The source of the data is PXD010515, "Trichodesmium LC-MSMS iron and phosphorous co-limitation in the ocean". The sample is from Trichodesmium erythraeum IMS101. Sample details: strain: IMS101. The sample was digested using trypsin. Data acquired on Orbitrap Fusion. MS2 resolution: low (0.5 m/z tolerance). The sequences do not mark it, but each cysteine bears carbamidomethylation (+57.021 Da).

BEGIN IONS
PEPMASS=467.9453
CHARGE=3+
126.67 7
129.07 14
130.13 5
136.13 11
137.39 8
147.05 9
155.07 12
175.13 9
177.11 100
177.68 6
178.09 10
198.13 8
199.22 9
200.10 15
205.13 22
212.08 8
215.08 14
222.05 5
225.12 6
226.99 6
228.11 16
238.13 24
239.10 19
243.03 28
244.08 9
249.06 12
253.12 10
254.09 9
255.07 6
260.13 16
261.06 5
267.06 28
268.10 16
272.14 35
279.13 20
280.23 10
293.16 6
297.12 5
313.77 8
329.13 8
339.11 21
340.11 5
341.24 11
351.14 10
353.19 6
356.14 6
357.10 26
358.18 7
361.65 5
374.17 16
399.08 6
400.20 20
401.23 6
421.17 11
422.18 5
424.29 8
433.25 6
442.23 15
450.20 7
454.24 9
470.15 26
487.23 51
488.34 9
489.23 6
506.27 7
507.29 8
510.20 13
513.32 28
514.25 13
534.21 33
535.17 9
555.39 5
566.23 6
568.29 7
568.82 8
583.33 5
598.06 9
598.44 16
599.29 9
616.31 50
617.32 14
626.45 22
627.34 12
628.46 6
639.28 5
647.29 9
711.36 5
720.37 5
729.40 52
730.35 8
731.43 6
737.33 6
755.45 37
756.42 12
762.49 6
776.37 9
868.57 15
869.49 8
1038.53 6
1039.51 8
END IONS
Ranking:
1. HEPGILELLKPR 99%
Elemental formula: C64H108N18O17
Mass error: +0.1 ppm
Matched intensity: 26%
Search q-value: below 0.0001
Protein: Putative signal transduction protein with Nacht domain (Tery_2632, Q111J7)
Species: Trichodesmium erythraeum
Precursor neutral mass: 1400.814 Da
Stretches of unproven order: H1-E2, P3-G4
Annotated peaks: 175.13 (y1), 272.14 (y2), 400.20 (y3), 513.32 (y4), 626.45 (y5), 313.77 (y5^2+), 755.45 (y6), 868.57 (y7), 568.29 (y10^2+), 267.06 (b2), 421.17 (b4), 534.21 (b5), 647.29 (b6), 776.37 (b7), 249.06 (b2-18), 506.27 (a5), 401.23 (y3 13C), 514.25 (y4 13C), 535.17 (b5 13C), 627.34 (y5 13C), 756.42 (y6 13C), 869.49 (y7 13C)